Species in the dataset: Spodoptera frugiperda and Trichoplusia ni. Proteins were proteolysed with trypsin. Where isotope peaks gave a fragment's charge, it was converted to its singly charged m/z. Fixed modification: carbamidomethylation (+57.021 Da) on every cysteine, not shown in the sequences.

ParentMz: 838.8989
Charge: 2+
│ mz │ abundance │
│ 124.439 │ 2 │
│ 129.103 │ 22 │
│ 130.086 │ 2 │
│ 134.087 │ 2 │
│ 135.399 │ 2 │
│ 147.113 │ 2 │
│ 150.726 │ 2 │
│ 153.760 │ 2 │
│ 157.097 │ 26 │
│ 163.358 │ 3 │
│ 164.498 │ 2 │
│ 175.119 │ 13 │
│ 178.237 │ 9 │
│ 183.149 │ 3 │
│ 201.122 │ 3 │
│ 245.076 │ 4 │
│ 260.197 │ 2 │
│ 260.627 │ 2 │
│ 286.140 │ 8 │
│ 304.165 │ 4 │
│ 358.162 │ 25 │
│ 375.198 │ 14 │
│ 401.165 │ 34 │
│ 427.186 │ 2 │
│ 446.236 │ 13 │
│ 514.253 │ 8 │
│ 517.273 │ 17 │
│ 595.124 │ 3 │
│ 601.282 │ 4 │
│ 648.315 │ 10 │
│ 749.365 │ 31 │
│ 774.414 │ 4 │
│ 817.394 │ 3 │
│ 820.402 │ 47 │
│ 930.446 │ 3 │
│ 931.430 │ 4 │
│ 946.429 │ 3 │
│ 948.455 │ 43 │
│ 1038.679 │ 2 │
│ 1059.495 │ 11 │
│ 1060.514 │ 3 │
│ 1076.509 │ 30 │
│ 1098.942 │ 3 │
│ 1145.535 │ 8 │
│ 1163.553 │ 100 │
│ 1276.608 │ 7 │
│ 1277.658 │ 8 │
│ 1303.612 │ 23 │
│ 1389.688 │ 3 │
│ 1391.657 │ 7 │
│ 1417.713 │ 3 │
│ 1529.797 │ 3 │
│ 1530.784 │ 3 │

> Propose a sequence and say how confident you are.
* (carb)-IEDLSQQATMAAAER [probable]

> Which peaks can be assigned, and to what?
1163.553	y11
820.402	y8
948.455	y9
401.165	b3
749.365	y7
1076.509	y10
157.097	b1
358.162	int(EDL)
129.103	a1
517.273	y5
375.198	y3
175.119	y1
446.236	y4
1059.495	y10-NH3
648.315	y6
514.253	b4
1145.535	y11-H2O
286.140	b2
1391.657	y13
931.430	y9-NH3
245.076	int(ED)
601.282	b5
304.165	y2
930.446	y9-H2O
201.122	int(LS)

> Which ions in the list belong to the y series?
y1, y2, y3, y4, y5, y6, y7, y8, y9, y10, y11 and y13.

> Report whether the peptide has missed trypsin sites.
None were missed.

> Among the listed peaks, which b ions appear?
b1, b2, b3, b4 and b5.